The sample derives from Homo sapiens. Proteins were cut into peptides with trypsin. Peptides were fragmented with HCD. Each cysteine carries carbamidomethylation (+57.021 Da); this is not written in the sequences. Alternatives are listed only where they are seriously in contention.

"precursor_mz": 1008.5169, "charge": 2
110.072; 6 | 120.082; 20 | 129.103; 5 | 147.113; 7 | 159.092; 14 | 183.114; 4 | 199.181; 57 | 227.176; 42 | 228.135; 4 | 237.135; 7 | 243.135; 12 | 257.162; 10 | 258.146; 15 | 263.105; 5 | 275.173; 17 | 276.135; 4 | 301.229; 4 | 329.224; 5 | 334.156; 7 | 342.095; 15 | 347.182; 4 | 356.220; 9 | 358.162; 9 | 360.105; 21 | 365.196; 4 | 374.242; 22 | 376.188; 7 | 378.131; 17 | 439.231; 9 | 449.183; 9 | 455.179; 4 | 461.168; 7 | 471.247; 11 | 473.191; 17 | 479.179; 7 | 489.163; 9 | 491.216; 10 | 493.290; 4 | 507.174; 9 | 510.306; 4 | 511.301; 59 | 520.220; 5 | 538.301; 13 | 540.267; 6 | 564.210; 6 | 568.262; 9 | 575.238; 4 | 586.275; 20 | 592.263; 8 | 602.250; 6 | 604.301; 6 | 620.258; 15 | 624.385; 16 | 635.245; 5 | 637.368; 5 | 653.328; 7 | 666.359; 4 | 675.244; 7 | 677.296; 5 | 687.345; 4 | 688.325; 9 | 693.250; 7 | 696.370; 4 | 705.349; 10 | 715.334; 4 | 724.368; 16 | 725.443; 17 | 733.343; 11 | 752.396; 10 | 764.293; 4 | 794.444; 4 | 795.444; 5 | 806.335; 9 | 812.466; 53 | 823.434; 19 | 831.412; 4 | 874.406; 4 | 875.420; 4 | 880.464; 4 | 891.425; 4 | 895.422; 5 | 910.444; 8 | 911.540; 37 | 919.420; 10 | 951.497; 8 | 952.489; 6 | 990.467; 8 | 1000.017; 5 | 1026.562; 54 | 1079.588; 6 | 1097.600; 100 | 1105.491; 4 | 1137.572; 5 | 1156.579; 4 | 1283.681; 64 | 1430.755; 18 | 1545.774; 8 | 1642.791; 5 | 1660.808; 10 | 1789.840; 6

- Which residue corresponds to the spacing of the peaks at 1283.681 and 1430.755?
  The observed gap, 147.074, agrees with the residue mass of phenylalanine (F), 147.068.

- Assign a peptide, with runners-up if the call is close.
  LLEDDFWADVSTLHVQK 0.99

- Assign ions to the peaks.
  y1 (147.113), y2 (275.173), y3 (374.242), y4 (511.301), y5 (624.385), y7 (812.466), y8 (911.540), y9 (1026.562), y10 (1097.600), y11 (1283.681), y12 (1430.755), y13 (1545.774), y14 (1660.808), y15 (1789.840), y15^2 (895.422), b2 (227.176), b3 (356.220), b4 (471.247), b5 (586.275), b6 (733.343), b7 (919.420), b8 (990.467), b9 (1105.491), b14 (1642.791), y1-H2O (129.103), y2-H2O (257.162), y2-NH3 (258.146), y4-H2O (493.290), y7-NH3 (795.444), y10-H2O (1079.588), b5-H2O (568.262), b6-H2O (715.334), a2 (199.181), a6 (705.349), a7 (891.425), int VQ (228.135), int HV (237.135), int LE (243.135), int DF (263.105), int FW (334.156), int EDD-H2O (342.095), int LED (358.162), int EDD (360.105), int HVQ (365.196), int DDF (378.131), int STLH (439.231), int DFW (449.183), int LEDD (473.191), int EDDF (507.174), int DFWA (520.220), int DDFW (564.210), immonium H (110.072), immonium F (120.082), immonium W (159.092)